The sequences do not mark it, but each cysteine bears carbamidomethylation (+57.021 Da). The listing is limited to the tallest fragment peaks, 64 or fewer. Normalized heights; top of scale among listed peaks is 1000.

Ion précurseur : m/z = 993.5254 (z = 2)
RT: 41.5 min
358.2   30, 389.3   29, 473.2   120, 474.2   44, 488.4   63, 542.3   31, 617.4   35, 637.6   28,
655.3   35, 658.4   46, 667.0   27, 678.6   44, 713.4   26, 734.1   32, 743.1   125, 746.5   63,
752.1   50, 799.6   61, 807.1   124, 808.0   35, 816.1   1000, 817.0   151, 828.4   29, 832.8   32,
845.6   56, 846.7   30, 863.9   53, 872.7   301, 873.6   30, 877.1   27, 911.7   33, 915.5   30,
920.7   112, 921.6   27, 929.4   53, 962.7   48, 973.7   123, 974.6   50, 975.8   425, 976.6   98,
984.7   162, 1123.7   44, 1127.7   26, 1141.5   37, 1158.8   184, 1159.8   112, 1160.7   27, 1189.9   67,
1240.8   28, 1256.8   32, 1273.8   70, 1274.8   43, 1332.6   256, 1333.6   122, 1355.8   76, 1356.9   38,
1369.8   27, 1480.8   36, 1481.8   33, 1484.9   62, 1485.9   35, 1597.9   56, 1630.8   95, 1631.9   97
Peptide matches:
1. EILPMEDGKKVEEVLEK, 99%
Monoisotopic mass: 1985.0391 Da
Intensity explained: 53%
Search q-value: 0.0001
Protein match: 39S ribosomal protein L28, mitochondrial (Tb06.4F7.280, Q586A2)
Observed mass: 1985.036 Da
Order taken from the database: E1-I2, P4-E6, G8-K9, L15-K17
Peak labels: 816.1 (y14(2+)), 872.7 (y15(2+)), 1158.8 (y10), 984.7 (precursor-H2O(2+)), 807.1 (y14-H2O(2+)), 973.7 (y8), 1159.8 (y10 iso1), 1631.9 (y14 iso1), 1630.8 (y14), 1273.8 (y11), 488.4 (y4), 746.5 (y6), 845.6 (y7), 1597.9 (b14), 974.6 (y8 iso1), 1123.7 (b10-H2O), 1274.8 (y11 iso1), 1480.8 (b13-H2O), 617.4 (y5), 1256.8 (y11-NH3), 846.7 (y7 iso1), 389.3 (y3), 828.4 (b7), 637.6 (y11(2+)), 1240.8 (b11), 1369.8 (b12), 713.4 (b6)

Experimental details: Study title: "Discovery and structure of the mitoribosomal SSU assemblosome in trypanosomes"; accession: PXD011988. Species: Trypanosoma brucei brucei TREU927. Experimental condition: strain: TREU927; material: affinity-purified mitoribosomal small subunit assembly intermediate. Digestion enzyme: trypsin. Spectra were acquired on LTQ Orbitrap Elite. Fragment masses are of low resolution, good to about 0.5 m/z.